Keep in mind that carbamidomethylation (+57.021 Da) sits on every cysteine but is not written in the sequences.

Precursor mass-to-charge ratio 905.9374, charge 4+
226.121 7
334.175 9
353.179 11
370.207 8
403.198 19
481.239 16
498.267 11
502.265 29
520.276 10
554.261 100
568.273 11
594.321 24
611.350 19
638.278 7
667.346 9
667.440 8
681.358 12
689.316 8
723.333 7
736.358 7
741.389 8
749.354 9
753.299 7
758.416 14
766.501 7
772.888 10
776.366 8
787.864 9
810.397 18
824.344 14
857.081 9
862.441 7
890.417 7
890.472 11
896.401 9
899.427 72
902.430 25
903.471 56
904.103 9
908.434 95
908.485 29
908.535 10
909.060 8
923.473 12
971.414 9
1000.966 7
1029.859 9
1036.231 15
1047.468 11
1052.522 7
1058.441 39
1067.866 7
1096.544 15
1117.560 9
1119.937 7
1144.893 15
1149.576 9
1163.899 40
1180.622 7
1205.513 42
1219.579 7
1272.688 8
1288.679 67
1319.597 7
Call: MGGSSDIQVSHQFERPPFPQTLEELELEYTR, 0.90
Modifications: none
Elemental formula: C159H242N42O53S
Precursor error: -1.3 ppm
Share of listed intensity explained: 12%
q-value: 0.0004
Measured neutral mass: 3619.720 Da
Stretches of unproven order: G3-S5, D6-F18, P19-T21, L22-E23, E24-L25, E28-R31
Peaks accounted for:
| m/z | ion |
|---|---|
| 568.273 | y4 |
| 681.358 | y5 |
| 776.366 | b21+++ |
| 810.397 | y6 |
| 857.081 | b23+++ |
| 1000.966 | b18++ |
| 1052.522 | y8 |
| 1067.866 | y26+++ |
| 1144.893 | y29+++ |
| 1163.899 | y30+++ |

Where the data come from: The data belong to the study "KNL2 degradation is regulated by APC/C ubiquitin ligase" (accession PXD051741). The sample comes from Arabidopsis thaliana. Conditions of this sample: extract: IgG bead affinity purification, in-gel tryptic digest. Digestion protease: trypsin. MS instrument: maXis.